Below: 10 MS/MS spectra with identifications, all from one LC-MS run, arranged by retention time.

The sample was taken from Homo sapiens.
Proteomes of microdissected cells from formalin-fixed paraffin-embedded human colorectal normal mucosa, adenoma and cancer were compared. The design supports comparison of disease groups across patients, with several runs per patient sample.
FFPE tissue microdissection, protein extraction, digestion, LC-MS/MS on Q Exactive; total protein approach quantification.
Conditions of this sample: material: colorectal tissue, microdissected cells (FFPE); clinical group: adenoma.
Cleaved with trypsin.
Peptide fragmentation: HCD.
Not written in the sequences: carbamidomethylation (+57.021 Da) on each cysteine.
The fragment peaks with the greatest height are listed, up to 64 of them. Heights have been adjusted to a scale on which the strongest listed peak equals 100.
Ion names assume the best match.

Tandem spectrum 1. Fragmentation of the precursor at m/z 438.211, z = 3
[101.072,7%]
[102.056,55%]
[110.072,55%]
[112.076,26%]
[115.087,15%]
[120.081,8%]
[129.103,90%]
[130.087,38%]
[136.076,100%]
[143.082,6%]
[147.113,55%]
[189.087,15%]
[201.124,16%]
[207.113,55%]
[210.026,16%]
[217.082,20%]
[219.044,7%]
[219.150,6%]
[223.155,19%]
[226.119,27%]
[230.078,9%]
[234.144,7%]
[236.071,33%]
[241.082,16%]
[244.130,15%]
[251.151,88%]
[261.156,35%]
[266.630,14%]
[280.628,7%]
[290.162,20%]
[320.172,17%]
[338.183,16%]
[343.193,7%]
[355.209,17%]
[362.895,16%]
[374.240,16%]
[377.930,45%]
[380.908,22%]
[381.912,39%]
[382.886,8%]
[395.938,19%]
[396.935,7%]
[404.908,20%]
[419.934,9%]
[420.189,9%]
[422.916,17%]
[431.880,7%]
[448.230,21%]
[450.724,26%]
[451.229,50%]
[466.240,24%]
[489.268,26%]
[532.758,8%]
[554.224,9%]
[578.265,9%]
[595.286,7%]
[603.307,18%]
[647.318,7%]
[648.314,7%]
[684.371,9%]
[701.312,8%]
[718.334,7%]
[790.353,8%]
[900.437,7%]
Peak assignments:
y1	147.113
y2	261.156
y3	374.240
y4	489.268
y5	603.307
y6	718.334
b2	251.151
b3	338.183
b4	466.240
b5	595.286
y1-H2O	129.103
y1-NH3	130.087
y2-NH3	244.130
y6-NH3	701.312
b3-H2O	320.172
b4-H2O	448.230
a2	223.155
immonium Q	101.072
immonium E	102.056
immonium H	110.072
Top hit: HLSQEDNDLNK, firm
Molecular formula: C53H85N17O22; Backbone bonds with an ion: 9 of 10; Source protein: Coiled-coil domain-containing protein 82 (CCDC82, Q8N4S0)

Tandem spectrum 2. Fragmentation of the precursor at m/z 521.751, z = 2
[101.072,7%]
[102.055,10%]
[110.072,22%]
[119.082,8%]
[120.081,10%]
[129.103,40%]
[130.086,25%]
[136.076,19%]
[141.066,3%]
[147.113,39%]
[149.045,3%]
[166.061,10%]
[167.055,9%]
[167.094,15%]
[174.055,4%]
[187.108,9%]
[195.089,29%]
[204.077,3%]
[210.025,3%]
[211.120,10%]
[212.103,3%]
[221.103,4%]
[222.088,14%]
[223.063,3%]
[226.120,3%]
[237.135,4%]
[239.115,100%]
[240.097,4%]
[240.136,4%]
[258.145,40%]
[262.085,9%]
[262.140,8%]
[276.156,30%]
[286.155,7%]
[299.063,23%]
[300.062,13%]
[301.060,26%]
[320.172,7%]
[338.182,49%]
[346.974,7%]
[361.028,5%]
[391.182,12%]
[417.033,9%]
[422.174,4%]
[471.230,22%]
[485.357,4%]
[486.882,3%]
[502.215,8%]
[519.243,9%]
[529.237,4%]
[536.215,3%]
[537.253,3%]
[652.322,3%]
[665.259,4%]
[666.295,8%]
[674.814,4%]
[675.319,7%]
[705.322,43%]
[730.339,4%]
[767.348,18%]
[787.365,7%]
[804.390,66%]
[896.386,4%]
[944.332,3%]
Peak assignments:
y1	147.113
y2	276.156
y3	391.182
y4	519.243
y5	705.322
y6	804.390
y7++	471.230
b2	239.115
b3	338.182
b5	652.322
b6	767.348
b7	896.386
y1-H2O	129.103
y1-NH3	130.086
y2-H2O	258.145
y4-NH3	502.215
y6-NH3	787.365
b2-H2O	221.103
b3-H2O	320.172
a2	211.120
int HV	237.135
int VW	286.155
immonium Q	101.072
immonium E	102.055
immonium H	110.072
Top hit: THVWQDEK, firm
Molecular formula: C46H67N13O15; Backbone bonds with an ion: 7 of 7; Source protein: Nitric oxide synthase, inducible (NOS2, P35228); Location: 498-505

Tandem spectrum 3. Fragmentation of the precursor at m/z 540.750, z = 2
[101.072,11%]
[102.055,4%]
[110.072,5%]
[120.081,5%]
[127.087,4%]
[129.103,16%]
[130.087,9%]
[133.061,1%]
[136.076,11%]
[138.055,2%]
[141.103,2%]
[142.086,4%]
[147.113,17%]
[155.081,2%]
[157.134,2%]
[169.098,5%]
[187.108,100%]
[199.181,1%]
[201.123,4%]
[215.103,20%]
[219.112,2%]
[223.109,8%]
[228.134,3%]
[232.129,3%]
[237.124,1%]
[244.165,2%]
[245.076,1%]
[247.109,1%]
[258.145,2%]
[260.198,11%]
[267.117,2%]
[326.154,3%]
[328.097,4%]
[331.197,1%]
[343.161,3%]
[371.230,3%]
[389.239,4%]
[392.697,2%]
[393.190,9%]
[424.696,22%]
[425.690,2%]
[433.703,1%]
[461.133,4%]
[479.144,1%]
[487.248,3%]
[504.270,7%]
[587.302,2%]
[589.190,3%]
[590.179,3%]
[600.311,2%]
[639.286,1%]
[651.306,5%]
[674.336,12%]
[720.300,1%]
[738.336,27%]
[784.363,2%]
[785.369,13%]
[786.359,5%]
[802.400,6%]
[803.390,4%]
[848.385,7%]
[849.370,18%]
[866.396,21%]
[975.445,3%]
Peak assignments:
y1	147.113
y2	260.198
y3	389.239
y4	504.270
y5	651.306
y5++	326.154
y6	738.336
y7	866.396
y7++	433.703
b2	215.103
b3	343.161
y1-H2O	129.103
y1-NH3	130.087
y3-H2O	371.230
y4-NH3	487.248
y5-CH4SO	587.302
y6-CH4SO	674.336
y7-CH4SO	802.400
y7-H2O	848.385
y7-NH3	849.370
y7-H2O++	424.696
a2	187.108
int VQ	228.134
int DE	245.076
int SM[Oxidation]DE	479.144
immonium Q	101.072
immonium E	102.055
Top hit: DVQSM[Oxidation]DELK, firm
Molecular formula: C43H73N11O19S; Backbone bonds with an ion: 7 of 8; Source protein: Transcription elongation factor SPT6 (SUPT6H, Q7KZ85); Location: 453-461

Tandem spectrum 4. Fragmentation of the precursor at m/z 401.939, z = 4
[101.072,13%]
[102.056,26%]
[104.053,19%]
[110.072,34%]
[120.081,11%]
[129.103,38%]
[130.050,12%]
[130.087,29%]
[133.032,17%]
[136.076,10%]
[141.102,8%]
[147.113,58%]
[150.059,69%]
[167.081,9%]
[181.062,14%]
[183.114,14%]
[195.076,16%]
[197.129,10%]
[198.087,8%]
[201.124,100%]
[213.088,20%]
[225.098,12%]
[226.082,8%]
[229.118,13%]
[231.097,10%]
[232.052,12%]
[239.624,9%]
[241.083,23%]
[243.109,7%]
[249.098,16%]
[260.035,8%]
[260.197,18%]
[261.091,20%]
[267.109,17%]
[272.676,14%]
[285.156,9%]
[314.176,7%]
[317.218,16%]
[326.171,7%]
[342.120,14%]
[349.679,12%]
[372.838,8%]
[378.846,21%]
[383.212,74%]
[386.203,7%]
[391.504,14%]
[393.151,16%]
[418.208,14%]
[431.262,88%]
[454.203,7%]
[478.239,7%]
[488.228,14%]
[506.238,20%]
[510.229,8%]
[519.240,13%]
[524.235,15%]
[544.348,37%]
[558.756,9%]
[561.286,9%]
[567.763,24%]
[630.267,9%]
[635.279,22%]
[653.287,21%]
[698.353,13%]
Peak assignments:
y1	147.113
y2	260.197
y3	317.218
y5	561.286
y6	698.353
y6++	349.679
y7++	418.208
y9++	519.240
y10++	567.763
y10+++	378.846
b2	229.118
b8++	454.203
y1-H2O	129.103
y1-NH3	130.087
y9-H2O++	510.229
y10-H2O++	558.756
a2	201.124
immonium Q	101.072
immonium E	102.056
immonium H	110.072
Top hit: DLQNPSDHHEDGIK, firm
Molecular formula: C66H101N21O26; Backbone bonds with an ion: 9 of 13; Source protein: Very large A-kinase anchor protein (CRYBG3, Q68DQ2); Location: 155-168

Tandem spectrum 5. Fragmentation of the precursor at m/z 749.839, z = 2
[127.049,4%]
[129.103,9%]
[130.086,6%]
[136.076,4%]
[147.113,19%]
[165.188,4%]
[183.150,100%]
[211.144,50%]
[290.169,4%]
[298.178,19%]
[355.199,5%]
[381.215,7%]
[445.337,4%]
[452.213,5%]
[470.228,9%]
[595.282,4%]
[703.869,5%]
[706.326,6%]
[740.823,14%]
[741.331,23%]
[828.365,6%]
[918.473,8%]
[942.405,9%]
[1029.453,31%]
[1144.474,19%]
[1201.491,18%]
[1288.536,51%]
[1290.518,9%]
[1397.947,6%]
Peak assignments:
y1	147.113
y3	381.215
y7	741.331
y8	828.365
y9	942.405
y10	1029.453
y11	1144.474
y12	1201.491
y13	1288.536
b2	211.144
b3	298.178
b4	355.199
b5	470.228
y1-H2O	129.103
y1-NH3	130.086
b5-H2O	452.213
a2	183.150
p-H2O++	740.823
Top hit: PLSGN[Deamidated]SNSSGSESFK, firm
Molecular formula: C61H95N17O27; Backbone bonds with an ion: 9 of 14; Source protein: Protein SCAF11 (SCAF11, Q99590); Location: 1102-1116

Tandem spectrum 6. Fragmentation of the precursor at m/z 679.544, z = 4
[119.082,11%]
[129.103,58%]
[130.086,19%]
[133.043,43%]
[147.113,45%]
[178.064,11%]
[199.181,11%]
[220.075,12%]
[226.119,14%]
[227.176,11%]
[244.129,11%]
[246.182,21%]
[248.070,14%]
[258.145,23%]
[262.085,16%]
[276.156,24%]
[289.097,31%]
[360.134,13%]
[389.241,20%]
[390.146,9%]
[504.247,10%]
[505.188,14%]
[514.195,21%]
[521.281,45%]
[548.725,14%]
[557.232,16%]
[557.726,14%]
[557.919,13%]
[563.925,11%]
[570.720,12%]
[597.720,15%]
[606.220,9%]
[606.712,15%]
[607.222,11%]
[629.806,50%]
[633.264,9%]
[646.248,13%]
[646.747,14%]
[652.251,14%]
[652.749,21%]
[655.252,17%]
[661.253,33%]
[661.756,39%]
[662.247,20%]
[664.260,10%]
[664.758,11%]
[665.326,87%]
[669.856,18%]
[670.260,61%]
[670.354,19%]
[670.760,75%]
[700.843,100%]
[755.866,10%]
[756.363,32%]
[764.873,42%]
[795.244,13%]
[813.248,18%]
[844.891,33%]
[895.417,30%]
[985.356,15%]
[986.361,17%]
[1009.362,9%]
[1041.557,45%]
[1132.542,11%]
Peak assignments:
y1	147.113
y2	246.182
y9	1041.557
y9++	521.281
y11++	629.806
y12++	665.326
y13++	700.843
y14++	764.873
y15++	844.891
y16++	895.417
b2	248.070
b8	813.248
y1-H2O	129.103
y1-NH3	130.086
y14-H2O++	755.866
y14-NH3++	756.363
b8-H2O	795.244
a1	133.043
a2	220.075
int SGL	258.145
int TC	262.085
int CQ	289.097
int CQA	360.134
int TCQ	390.146
Top hit: CSCSSSSGLTCQAAGCPPGRVCEVK, good
Molecular formula: C104H175N35O40S5; Backbone bonds with an ion: 11 of 24; Source protein: IgGFc-binding protein (FCGBP, Q9Y6R7); Location: 5198-5222

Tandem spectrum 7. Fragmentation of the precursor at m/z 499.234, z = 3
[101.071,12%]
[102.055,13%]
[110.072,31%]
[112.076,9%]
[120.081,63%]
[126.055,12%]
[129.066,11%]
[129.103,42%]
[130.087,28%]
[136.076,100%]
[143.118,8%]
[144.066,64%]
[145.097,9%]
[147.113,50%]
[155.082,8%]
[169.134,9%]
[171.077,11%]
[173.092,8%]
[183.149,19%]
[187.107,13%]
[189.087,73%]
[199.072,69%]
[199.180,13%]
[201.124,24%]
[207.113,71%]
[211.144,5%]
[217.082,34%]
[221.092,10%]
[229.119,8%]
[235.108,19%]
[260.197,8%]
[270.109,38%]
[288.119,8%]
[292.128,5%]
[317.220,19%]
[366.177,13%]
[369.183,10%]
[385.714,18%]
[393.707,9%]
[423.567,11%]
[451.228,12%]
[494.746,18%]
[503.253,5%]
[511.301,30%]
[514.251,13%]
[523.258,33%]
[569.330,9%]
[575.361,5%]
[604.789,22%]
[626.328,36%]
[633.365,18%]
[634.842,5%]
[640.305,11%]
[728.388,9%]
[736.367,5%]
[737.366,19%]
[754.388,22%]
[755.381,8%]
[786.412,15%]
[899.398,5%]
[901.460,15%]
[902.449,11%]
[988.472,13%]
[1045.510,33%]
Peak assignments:
y1	147.113
y2	260.197
y3	317.220
y5	511.301
y6	626.328
y7	754.388
y8	901.460
y8++	451.228
y9	988.472
y9++	494.746
y10	1045.510
y10++	523.258
y11++	604.789
y12++	640.305
b2	217.082
b3	288.119
y1-H2O	129.103
y1-NH3	130.087
y7-NH3	737.366
y7-NH3++	369.183
y10-H2O++	514.251
b2-H2O	199.072
b3-H2O	270.109
a2	189.087
int TA-CO	145.097
int TA-H2O	155.082
int TA	173.092
int AY-CO	207.113
int YG	221.092
int AY	235.108
int AYG	292.128
immonium Q	101.071
immonium H	110.072
immonium F	120.081
immonium Y	136.076
Top hit: DTAYGSFQN[Deamidated]GHGIK, firm
Molecular formula: C65H94N18O23; Backbone bonds with an ion: 11 of 13; Source protein: Dedicator of cytokinesis protein 11 (DOCK11, Q5JSL3); Location: 1220-1233

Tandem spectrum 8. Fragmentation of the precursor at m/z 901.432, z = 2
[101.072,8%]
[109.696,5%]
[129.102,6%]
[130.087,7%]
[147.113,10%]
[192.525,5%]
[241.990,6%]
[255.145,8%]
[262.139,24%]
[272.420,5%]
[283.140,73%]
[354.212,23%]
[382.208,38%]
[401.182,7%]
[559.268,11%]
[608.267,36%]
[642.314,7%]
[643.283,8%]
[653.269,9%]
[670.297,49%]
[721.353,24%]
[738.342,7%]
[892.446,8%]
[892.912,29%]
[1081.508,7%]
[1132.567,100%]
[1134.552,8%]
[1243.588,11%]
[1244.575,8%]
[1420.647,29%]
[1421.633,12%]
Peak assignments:
y1	147.113
y2	262.139
y5	608.267
y6	721.353
y11	1132.567
y13	1420.647
b3	283.140
b4	382.208
b6	670.297
b11	1081.508
y1-H2O	129.102
y1-NH3	130.087
y12-NH3	1243.588
b6-NH3	653.269
a3	255.145
a4	354.212
p-NH3++	892.912
immonium Q	101.072
Top hit: PGQVCQPSGGILSCVN[Deamidated]K, good
Molecular formula: C74H124N22O26S2; Backbone bonds with an ion: 7 of 16; Source protein: IgGFc-binding protein (FCGBP, Q9Y6R7); Location: 2827-2843

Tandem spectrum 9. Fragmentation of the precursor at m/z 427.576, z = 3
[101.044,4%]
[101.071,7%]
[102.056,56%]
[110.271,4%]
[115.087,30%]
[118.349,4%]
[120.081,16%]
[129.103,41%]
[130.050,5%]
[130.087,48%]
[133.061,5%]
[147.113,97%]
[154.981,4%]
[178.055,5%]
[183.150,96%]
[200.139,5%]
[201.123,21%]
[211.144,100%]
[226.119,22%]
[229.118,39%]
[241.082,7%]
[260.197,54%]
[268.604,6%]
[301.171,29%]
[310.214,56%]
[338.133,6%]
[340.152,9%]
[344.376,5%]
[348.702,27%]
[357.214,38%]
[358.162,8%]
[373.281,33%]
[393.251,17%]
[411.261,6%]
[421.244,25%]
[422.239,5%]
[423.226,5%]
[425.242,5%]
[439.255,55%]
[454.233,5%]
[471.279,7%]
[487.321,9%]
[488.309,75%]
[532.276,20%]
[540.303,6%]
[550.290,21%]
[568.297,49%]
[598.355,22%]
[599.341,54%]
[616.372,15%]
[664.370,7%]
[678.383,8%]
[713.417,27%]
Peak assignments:
y1	147.113
y2	260.197
y3	373.281
y4	488.309
y5	616.372
y6	713.417
y6++	357.214
b2	211.144
b3	310.214
b4	439.255
b5	568.297
y1-H2O	129.103
y1-NH3	130.087
y4-NH3	471.279
y5-NH3	599.341
y6-NH3++	348.702
b4-H2O	421.244
b5-H2O	550.290
a2	183.150
a4	411.261
a5	540.303
int VE-CO	201.123
int PQ	226.119
int VE	229.118
int VEE-H2O	340.152
int VEE	358.162
int PQN[Deamidated]L	454.233
immonium Q	101.071
immonium E	102.056
Top hit: PLVEEPQN[Deamidated]LIK, firm
Molecular formula: C58H97N13O19; Backbone bonds with an ion: 9 of 10; Source protein: Albumin (ALB, P02768); Location: 403-413

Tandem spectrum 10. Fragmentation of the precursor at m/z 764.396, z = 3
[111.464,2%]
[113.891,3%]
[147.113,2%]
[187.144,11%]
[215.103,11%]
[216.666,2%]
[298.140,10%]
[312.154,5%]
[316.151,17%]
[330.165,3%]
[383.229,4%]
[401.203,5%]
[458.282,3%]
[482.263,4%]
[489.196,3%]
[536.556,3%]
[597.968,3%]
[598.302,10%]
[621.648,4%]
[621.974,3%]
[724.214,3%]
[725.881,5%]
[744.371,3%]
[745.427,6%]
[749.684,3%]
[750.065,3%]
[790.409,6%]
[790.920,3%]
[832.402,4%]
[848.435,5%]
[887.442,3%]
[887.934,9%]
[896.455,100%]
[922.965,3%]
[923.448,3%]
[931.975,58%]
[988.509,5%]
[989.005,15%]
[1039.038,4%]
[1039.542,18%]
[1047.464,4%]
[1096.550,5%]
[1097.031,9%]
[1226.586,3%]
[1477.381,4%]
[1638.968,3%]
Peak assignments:
y1	147.113
y7	745.427
y13++	725.881
y14++	790.409
y16++	896.455
y17++	931.975
y18++	988.509
y19++	1039.038
y20++	1096.550
b2	215.103
b3	316.151
y16-H2O++	887.442
y16-NH3++	887.934
y17-H2O++	922.965
y17-NH3++	923.448
b3-H2O	298.140
b5-H2O	482.263
int DTI-H2O	312.154
int DTI	330.165
int TIAP	383.229
int DTIA	401.203
Top hit: VDTIAPDESFSRLDAGRVNTK, good
Molecular formula: C97H159N29O35; Backbone bonds with an ion: 9 of 20; Source protein: Ephrin type-B receptor 3 (EPHB3, P54753); Location: 157-177